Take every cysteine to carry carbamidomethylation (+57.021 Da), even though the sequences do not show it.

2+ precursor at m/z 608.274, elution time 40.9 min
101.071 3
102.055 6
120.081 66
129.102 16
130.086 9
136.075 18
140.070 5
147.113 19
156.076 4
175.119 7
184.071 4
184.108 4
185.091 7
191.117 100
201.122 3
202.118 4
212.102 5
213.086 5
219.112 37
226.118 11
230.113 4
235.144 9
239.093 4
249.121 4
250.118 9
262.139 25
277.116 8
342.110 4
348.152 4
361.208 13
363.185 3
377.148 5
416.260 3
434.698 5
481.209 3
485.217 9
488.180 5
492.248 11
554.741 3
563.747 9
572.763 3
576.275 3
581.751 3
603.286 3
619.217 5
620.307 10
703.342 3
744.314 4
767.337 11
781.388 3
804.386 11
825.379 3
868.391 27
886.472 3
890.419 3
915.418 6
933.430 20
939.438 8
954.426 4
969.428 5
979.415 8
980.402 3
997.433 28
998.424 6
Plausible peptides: {"AFETM(ox)QMVDK": "confident"}
Backbone bonds with an ion: 8 of 9
Observed mass: 1214.533 Da
Order not fixed by the main ion series: A1-F2
Peak labels: 147.11 -> y1 | 262.14 -> y2 | 361.21 -> y3 | 492.25 -> y4 | 620.31 -> y5 | 767.34 -> y6 | 868.39 -> y7 | 434.70 -> y7++ | 997.43 -> y8 | 219.11 -> b2 | 348.15 -> b3 | 129.10 -> y1-H2O | 130.09 -> y1-NH3 | 603.29 -> y5-NH3 | 703.34 -> y6-CH4SO | 804.39 -> y7-CH4SO | 933.43 -> y8-CH4SO | 979.42 -> y8-H2O | 980.40 -> y8-NH3 | 563.75 -> y9-H2O++ | 191.12 -> a2 | 576.28 -> parent-CH4SO++ | 249.12 -> internal FE-CO | 277.12 -> internal FE | 377.15 -> internal TM(ox)Q | 101.07 -> Imm-Q | 102.06 -> Imm-E | 120.08 -> Imm-F

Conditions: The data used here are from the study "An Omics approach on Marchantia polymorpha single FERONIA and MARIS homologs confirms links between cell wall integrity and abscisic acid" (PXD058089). Origin (species): Marchantia polymorpha. Recorded for this sample: run type: fraction series; material: thallus with rhizoids; pooled conditions: Tak-1, Tak-2, Mpfer-1, Mpmri-1; extract: strong cation exchange fractionation; fraction: SCX fraction 5. The proteins had been digested by trypsin. Data were collected with HCD fragmentation on Q Exactive Plus.